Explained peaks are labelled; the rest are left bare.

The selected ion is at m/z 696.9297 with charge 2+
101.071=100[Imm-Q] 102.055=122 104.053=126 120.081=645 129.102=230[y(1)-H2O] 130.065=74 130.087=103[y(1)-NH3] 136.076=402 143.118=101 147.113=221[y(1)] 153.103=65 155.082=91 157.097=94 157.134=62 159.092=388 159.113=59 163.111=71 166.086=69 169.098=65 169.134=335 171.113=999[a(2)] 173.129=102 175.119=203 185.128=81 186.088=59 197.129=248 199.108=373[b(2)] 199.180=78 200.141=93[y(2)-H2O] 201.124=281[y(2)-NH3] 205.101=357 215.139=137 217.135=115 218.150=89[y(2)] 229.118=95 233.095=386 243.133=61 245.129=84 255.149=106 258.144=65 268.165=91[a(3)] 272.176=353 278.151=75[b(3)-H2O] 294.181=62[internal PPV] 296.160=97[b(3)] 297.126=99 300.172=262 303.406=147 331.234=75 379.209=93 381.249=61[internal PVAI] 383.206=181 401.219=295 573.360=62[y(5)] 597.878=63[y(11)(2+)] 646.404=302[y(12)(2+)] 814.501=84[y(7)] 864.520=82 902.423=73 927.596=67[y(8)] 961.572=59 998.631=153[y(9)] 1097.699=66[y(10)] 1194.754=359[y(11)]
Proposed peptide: TPPVAIQLLE[+14.0157]VAK (prob. 60%)
Measured neutral mass: 1391.845 Da

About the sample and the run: Digestion: trypsin. Fragmentation method: HCD.